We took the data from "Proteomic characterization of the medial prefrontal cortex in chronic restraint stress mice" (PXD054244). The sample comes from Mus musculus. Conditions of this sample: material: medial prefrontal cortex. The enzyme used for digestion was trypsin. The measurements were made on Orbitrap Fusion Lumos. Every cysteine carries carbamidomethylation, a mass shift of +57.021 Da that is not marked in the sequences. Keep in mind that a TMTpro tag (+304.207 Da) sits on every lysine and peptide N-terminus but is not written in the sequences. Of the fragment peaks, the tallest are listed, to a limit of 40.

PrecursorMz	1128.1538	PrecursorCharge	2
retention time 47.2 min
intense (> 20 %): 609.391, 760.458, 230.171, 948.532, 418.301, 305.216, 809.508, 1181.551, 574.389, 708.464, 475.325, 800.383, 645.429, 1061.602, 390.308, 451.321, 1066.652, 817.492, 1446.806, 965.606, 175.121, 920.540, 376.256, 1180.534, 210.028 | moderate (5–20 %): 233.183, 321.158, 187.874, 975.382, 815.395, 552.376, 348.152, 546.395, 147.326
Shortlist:
- LGVADGMLQTGVTVGTK, 0.99
Modifications: only the fixed ones; Theoretical neutral mass: 2254.2852 Da; Precursor mass error: +3.5 ppm; Share of listed intensity explained: 68%; Backbone bonds with an ion: 15 of 16; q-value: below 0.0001; Precursor neutral mass: 2254.293 Da
Peaks accounted for: 609.391 y3, 760.458 b5, 948.532 b7, 418.301 b1, 305.216 cleaved tag, 809.508 y5, 574.389 b3, 708.464 y4, 475.325 b2, 645.429 b4, 1061.602 b8, 390.308 a1, 451.321 y1, 1066.652 y8, 817.492 b6, 1446.806 b12, 965.606 y7, 552.376 y2, 546.395 a3